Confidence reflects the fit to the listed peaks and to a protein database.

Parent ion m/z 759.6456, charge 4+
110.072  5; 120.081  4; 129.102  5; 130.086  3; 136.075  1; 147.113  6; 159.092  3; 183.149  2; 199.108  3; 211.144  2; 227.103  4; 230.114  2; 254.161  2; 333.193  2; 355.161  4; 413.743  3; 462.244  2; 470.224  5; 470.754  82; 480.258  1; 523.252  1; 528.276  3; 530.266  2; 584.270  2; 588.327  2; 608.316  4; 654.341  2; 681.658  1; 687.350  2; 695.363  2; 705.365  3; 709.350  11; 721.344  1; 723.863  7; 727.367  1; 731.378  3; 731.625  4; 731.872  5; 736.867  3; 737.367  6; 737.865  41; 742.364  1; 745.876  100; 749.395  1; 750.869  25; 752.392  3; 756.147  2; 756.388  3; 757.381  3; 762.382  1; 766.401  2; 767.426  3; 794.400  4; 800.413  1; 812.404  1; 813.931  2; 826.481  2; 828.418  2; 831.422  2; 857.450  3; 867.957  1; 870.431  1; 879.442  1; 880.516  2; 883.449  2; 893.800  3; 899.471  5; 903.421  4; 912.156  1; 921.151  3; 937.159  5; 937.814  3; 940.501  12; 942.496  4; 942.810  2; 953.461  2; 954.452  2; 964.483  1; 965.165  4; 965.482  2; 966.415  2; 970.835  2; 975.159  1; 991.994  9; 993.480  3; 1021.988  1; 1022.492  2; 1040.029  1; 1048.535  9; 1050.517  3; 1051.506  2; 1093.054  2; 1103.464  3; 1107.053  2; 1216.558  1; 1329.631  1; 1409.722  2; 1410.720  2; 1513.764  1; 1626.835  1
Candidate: IPEQSVLLLHACAHNPTGVDPRPEQWK (0.99)
Modifications: none; Chemical formula: C135H211N39O39S; Precursor mass error: +2.8 ppm; Intensity explained: 38%; Source protein: Aspartate aminotransferase, mitochondrial (Got2, P05202); Protein positions: 201-227; Species: Mus musculus; Observed mass: 3034.553 Da; Stretches of unproven order: Q4-V6, A11-H14, P16-V19, P21-R22, P23-Q25
Ions assigned: 470.754 (y7^2), 940.501 (y7), 1048.535 (b20^2), 147.113 (y1), 731.872 (y26^4+2i), 470.224 (int(PTGVD)), 129.102 (y1-H2O), 110.072 (imm H), 899.471 (y24^3), 355.161 (int(PEQ)), 731.625 (y26^4+i), 608.316 (int(PRPEQ)), 794.400 (int(PRPEQW)), 705.365 (y12^2), 130.086 (y1-NH3), 767.426 (b7), 731.378 (y26^4), 159.092 (imm W), 528.276 (y8^2), 183.149 (a2), 211.144 (b2), 813.931 (b15^2), 1022.492 (y18^2+i), 687.350 (y5), 654.341 (b6), 880.516 (b8), 333.193 (y2), 462.244 (y7-NH3^2), 953.461 (y17^2), 1410.720 (y12+i), 1409.722 (y12), 681.658 (y18^3), 1626.835 (b15), 762.382 (y13^2), 480.258 (int(PRPE)), 1021.988 (y18^2), 1040.029 (b20-NH3^2)

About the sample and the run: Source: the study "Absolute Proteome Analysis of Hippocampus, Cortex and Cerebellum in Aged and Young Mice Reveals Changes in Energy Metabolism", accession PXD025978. Material from Mus musculus was analysed. Brain regions lysed in SDS; MED FASP digestion with LysC then trypsin without cysteine alkylation; LC-MS/MS on Q Exactive HF; MaxQuant analysis with total protein approach quantification. Conditions of this sample: strain: C57BL/10J; extract: SDS lysate, MED FASP LysC and trypsin digest. Protein digestion was performed with trypsin. MS instrument: Q Exactive HF | fragmentation: HCD.